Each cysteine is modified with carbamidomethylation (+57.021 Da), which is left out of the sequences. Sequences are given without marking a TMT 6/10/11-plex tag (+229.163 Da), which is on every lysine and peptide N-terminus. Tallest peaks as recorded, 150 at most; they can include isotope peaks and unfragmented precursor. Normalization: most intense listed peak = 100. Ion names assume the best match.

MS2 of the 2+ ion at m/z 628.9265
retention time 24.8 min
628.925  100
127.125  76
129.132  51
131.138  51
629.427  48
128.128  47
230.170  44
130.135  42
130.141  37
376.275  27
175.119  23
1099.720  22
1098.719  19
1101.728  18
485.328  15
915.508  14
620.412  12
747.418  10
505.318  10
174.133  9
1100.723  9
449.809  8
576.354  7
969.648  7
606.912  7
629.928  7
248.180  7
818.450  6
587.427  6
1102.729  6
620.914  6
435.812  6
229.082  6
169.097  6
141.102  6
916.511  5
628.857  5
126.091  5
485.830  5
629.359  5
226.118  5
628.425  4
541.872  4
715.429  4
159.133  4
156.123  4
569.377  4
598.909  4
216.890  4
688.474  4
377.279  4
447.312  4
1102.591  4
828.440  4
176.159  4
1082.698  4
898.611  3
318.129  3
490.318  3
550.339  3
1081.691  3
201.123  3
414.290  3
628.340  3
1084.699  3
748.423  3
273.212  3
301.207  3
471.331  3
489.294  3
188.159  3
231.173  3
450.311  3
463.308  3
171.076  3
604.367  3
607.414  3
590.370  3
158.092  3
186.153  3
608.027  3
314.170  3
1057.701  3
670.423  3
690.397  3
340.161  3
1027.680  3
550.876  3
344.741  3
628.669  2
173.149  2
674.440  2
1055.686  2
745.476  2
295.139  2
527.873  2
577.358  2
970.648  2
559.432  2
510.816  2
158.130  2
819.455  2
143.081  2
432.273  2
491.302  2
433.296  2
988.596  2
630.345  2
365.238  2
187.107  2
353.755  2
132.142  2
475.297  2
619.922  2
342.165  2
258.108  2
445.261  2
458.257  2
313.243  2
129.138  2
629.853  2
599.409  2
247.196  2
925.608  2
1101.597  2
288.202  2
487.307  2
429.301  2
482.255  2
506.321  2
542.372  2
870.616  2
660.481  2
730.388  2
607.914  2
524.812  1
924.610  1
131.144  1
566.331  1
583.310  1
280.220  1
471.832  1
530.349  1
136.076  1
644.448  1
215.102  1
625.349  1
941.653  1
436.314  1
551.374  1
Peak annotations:
m/z 175.12: y1 +R
m/z 288.20: y2 +I
m/z 569.38: y5 +PLA
m/z 670.42: y6 +T
m/z 587.43: b1 +K
m/z 688.47: b2 +T
m/z 898.61: b4 +PL
m/z 449.81: b4++
m/z 969.65: b5 +A
m/z 485.33: b5++
m/z 541.87: b6++ +I
m/z 158.09: y1-NH3
m/z 559.43: a1
m/z 660.48: a2
m/z 870.62: a4
m/z 941.65: a5
m/z 619.92: parent-H2O++
m/z 620.41: parent-NH3++
m/z 628.93: parent++
m/z 230.17: intact tag
m/z 127.13: tag reporter
m/z 128.13: tag reporter
m/z 129.13: tag reporter
m/z 129.14: tag reporter
m/z 130.14: tag reporter
m/z 130.14: tag reporter
m/z 131.14: tag reporter
m/z 131.14: tag reporter
m/z 132.14: tag reporter 13C
m/z 231.17: intact tag 13C
m/z 450.31: b4++ 13C
m/z 485.83: b5++ 13C
m/z 542.37: b6++ 13C
m/z 620.91: parent-NH3++ 13C
m/z 629.43: parent++ 13C
m/z 629.93: parent++ 13C2
m/z 970.65: b5 13C
Assignment: KTPLAIR, probability 0.80
Measured neutral mass: 1255.838 Da

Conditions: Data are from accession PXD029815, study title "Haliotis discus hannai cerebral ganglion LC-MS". Material from Haliotis discus hannai was analysed. Recorded for this sample: run type: fraction series; material: cerebral ganglion; time of day: 00:00 (group D) and 12:00 (group L) mixed in TMT set. Peptides were generated by digestion with trypsin. Instrument: LTQ FT (fragmentation by HCD).